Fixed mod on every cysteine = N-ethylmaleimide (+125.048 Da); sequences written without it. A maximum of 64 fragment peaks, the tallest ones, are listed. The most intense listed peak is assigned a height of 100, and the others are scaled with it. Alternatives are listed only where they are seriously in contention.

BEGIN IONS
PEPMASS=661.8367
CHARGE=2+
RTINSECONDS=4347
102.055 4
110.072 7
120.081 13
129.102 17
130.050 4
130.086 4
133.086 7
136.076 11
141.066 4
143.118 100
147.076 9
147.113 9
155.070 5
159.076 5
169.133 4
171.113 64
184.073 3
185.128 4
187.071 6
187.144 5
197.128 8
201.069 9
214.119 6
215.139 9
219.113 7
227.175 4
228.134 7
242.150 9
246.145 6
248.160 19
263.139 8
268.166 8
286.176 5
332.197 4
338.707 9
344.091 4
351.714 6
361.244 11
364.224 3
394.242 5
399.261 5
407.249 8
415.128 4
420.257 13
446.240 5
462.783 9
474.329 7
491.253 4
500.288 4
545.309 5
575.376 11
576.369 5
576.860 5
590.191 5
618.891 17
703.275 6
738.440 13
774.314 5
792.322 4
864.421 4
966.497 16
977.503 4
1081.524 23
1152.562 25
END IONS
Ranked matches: {"GLADCYTLITK": "confident, 99%"}
Precursor mass error: +0.0 ppm
Intensity explained: 61%
Backbone bonds with an ion: 9 of 10
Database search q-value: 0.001
Protein: Protein ced-11 (ced-11, P34641)
Protein positions: 299-309
Protein's organism: Caenorhabditis elegans
Termini: one end was not made by the enzyme
Ions assigned:
129.102  y1-H2O
130.086  y1-NH3
136.076  Imm-Y
143.118  a2
147.113  y1
159.076  internal AD-CO
171.113  b2
185.128  internal LA
187.071  internal AD
187.144  internal TL-CO
197.128  internal TL-H2O
215.139  internal TL
227.175  internal LI
242.150  b3
248.160  y2
344.091  internal DC
361.244  y3
415.128  internal ADC
474.329  y4
575.376  y5
738.440  y6
966.497  y7
1081.524  y8
1152.562  y9

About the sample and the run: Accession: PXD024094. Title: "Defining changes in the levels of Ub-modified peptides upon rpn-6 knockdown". Origin (species): Caenorhabditis elegans. Study of how proteasome loss changes ubiquitinated peptides in young adult Caenorhabditis elegans. Day-5 adult worms were fed control vector RNAi or rpn-6 RNAi, and diGly-modified peptides were enriched and quantified label-free. Sample details: material: whole worms; genotype: wild type; time: day 5 of adulthood; extract: diGly (K-ε-GG) peptide enrichment; treatment: rpn-6 RNAi. Peptides were produced with trypsin as the protease. Spectra were acquired by HCD fragmentation; the instrument was Q Exactive HF.